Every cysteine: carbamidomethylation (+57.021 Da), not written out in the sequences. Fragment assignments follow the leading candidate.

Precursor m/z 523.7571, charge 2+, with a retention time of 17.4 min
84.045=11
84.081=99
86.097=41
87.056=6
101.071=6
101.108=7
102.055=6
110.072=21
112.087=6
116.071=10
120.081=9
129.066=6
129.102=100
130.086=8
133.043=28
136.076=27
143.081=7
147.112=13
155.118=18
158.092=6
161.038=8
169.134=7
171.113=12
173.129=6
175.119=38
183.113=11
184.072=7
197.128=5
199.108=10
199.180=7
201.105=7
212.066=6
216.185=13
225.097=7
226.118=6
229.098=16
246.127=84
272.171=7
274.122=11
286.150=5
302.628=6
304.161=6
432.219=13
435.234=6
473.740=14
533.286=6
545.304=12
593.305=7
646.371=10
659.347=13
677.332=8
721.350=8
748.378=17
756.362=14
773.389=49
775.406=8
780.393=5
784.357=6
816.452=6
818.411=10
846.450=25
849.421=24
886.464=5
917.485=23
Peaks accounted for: 175.12 [y1 +R], 304.16 [y2 +E], 432.22 [y3 +Q], 545.30 [y4 +L], 659.35 [y5 +N], 773.39 [y6 +N], 274.12 [b2 +CL], 158.09 [y1-NH3], 286.15 [y2-H2O], 756.36 [y6-NH3], 133.04 [a1], 246.13 [a2], 84.05 [imm. E-H2O], 86.10 [imm. L/I], 87.06 [imm. N], 101.07 [imm. Q], 102.06 [imm. E], 112.09 [imm. R-NH3]
Assignment: CLNNLQER
How sure: near certain, 99%
Mods: only the fixed ones
Molecular formula: C41H71N15O15S
Monoisotopic mass: 1045.4975 Da
Error: +2.1 ppm
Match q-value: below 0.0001
Protein: Glycosylphosphatidylinositol anchor attachment 1 (EmuJ_000167400, A0A087W019)
Location: 339-346
Precursor neutral mass: 1045.500 Da
Residues the ladder does not order: C1-L2
Looks chimeric with: KAAELMVQR (2+, m/z 523.29): 533.29 [y4], 646.37 [y5], 846.45 [y7], 917.49 [y8]

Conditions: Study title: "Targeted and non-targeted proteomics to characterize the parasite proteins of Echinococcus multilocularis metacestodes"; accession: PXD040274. The sample was prepared from Echinococcus multilocularis. The sample: material: metacestode vesicle tissue; method: nanoLC C18, Q Exactive, data-dependent label-free. The digest was prepared with trypsin. Dissociation method: HCD.